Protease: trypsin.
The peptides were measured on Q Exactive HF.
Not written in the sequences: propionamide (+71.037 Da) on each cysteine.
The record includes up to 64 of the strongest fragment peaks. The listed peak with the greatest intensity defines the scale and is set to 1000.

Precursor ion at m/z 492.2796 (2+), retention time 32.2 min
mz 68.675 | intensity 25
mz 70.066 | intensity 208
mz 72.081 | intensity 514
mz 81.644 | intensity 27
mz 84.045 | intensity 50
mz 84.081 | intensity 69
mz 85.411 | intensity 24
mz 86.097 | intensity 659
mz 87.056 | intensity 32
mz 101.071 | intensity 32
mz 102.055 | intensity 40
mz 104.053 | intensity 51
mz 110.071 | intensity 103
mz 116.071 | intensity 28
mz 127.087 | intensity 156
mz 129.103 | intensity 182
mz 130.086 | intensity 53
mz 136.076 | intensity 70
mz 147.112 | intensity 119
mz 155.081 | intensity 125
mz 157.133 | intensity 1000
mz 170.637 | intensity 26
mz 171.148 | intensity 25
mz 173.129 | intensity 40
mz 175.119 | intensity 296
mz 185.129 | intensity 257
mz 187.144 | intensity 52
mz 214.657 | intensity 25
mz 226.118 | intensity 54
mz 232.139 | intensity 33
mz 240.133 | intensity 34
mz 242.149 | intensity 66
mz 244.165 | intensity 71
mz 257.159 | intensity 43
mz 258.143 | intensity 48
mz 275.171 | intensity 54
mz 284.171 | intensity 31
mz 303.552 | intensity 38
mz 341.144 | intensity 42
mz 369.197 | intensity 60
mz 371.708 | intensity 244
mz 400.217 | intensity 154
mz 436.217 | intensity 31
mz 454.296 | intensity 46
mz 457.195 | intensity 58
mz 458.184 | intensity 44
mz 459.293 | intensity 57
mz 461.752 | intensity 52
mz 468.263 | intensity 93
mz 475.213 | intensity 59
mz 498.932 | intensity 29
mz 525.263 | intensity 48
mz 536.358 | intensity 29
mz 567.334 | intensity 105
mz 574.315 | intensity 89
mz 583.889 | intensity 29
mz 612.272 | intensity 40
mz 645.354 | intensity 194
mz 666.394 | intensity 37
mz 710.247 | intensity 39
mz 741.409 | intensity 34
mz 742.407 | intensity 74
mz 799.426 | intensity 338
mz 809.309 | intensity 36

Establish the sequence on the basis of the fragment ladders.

The precursor at m/z 492.2796 with charge 2+ has a neutral mass of 982.545 Da.

y ladder, read from the C-terminal end, beginning with water plus a proton (19.018):
y1 147.112: +128.094 = K
y2 275.171: +128.059 = Q
y4 459.293: +184.122 = a gap (could be A + L/I, in either order)
y5 574.315: +115.022 = D
y6 645.354: +71.039 = A
y7 742.407: +97.053 = P
y8 799.426: +57.019 = G
Gap from the last y ion to MH+: 184.13 = a gap (could be A + L/I, in either order)

From the N-terminus, the b series, with one proton (1.007) as its origin:
b2 185.129: +184.122 = a gap (could be A + L/I, in either order)
b3 242.149: +57.020 = G
b? 525.263: +283.114 = a gap (could be P + W, in either order)

These singly charged ions give only part of the sequence: {184.122}GPAD{184.122}QK.

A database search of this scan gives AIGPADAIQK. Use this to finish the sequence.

Gap 184.122 -> AI (184.121)
Gap 184.122 -> AI (184.121)
The whole peptide comes to 982.545 Da, against 982.545 measured.

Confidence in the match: 99%
Matched peaks:
m/z 70.066: P immonium
m/z 84.045: Q-17 immonium
m/z 84.081: K-17 immonium
m/z 86.097: L/I immonium
m/z 101.071: Q immonium
m/z 127.087: GP-28 internal
m/z 129.103: y1-18
m/z 130.086: y1-17
m/z 147.112: y1
m/z 155.081: GP internal
m/z 157.133: a2
m/z 185.129: b2
m/z 226.118: GPA internal
m/z 242.149: b3
m/z 257.159: y2-18
m/z 258.143: y2-17
m/z 275.171: y2
m/z 341.144: GPAD internal
m/z 371.708: y7(2+)
m/z 400.217: y8(2+)
m/z 459.293: y4
m/z 525.263: b6
m/z 574.315: y5
m/z 645.354: y6
m/z 742.407: y7
m/z 799.426: y8